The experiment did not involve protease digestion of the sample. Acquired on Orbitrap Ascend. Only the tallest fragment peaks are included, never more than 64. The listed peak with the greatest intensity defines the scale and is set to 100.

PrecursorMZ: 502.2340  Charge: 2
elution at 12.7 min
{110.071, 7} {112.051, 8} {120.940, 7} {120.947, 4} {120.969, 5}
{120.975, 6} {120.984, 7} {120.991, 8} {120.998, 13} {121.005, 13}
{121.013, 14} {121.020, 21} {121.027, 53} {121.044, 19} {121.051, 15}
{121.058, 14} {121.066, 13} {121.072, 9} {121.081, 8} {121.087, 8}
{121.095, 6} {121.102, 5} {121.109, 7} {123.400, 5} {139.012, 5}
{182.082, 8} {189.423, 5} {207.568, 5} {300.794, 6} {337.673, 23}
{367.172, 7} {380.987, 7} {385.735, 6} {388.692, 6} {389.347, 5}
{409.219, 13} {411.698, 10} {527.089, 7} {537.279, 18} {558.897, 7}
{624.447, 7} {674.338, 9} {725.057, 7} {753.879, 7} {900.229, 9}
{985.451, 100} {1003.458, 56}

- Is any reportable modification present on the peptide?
  No modifications to list.

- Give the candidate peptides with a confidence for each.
  EAEHQRAY
Confidence: very strong

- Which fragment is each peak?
  110.071 (Imm-H) | 182.082 (y1) | 337.673 (y5(2+)) | 367.172 (b6-18(2+)) | 409.219 (y3) | 411.698 (b7(2+)) | 537.279 (y4) | 674.338 (y5) | 1003.458 (p)

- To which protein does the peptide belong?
  HLA class I histocompatibility antigen, alpha chain E (HLA-E, P13747), residues 173 to 180.

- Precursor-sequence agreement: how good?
  Error +1.5 ppm vs. calculated m/z 502.2332.